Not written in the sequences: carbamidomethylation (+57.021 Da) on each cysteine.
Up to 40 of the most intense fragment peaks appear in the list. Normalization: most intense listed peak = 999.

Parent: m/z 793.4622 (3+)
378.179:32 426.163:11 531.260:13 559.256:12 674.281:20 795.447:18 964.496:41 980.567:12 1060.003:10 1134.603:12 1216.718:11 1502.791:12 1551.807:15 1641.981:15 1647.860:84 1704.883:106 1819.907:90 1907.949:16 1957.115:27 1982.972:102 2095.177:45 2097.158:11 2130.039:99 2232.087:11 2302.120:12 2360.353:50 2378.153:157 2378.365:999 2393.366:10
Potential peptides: {"LGIHTQTRPVIIQALWQYIK": "60%"}
Observed mass: 2377.365 Da
Fragment ions: [(1216.718, "b11"), (1641.981, "b15"), (2095.177, "y17"), (2378.365, "precursor")]

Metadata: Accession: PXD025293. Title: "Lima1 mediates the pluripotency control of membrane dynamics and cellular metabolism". Material from Mus musculus was analysed. Recorded for this sample: treatment: proximity-dependent biotinylation of Lima1 interactors; extract: anti-biotin antibody enrichment of biotinylated peptides. Digestion of the proteins employed trypsin. Instrument used: timsTOF Pro. Where isotope peaks gave a fragment's charge, it was converted to its singly charged m/z.